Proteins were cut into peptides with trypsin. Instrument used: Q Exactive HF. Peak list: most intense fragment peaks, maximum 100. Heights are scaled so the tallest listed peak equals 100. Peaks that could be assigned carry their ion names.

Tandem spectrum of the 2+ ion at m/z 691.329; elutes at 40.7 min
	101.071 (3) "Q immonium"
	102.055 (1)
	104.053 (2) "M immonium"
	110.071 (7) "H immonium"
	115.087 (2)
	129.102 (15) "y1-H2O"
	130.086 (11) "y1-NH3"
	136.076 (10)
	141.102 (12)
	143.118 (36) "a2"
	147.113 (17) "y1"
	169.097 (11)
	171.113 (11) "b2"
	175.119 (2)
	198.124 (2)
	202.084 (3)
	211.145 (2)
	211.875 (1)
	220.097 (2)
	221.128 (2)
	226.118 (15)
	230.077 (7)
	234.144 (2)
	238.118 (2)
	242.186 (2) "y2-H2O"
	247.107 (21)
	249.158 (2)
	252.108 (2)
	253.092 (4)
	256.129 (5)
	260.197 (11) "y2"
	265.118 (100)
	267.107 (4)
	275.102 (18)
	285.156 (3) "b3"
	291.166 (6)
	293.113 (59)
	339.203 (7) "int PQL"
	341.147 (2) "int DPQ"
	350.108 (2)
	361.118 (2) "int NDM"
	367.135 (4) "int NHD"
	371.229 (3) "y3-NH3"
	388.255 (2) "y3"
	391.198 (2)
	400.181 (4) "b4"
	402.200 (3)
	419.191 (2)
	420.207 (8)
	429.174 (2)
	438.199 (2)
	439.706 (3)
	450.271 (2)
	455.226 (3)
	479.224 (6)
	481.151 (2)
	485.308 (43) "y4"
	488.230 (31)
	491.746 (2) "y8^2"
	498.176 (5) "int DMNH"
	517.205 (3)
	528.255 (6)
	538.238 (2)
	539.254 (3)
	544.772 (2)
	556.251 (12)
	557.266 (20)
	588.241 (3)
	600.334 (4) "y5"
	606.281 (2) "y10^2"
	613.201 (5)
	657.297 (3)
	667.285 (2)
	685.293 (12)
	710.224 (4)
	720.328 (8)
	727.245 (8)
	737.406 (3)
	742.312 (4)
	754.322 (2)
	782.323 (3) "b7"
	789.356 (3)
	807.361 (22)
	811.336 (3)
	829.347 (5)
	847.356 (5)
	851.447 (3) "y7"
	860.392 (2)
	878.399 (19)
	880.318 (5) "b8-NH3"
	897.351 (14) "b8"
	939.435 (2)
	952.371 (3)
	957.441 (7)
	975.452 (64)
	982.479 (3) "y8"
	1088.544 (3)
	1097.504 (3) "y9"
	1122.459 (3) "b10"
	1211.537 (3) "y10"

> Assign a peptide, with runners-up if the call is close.
GINDMNHDPQLK
Match confidence: 99%
Other contenders: none
Likely also present: EYLPASYHEGSK (2+, m/z 690.83): 234.144 [y2]; 291.166 [y3]; 293.113 [b2]; 420.207 [y4]; 557.266 [y5]; 720.328 [y6]; 807.361 [y7]; 878.399 [y8]; 975.452 [y9]; 1088.544 [y10]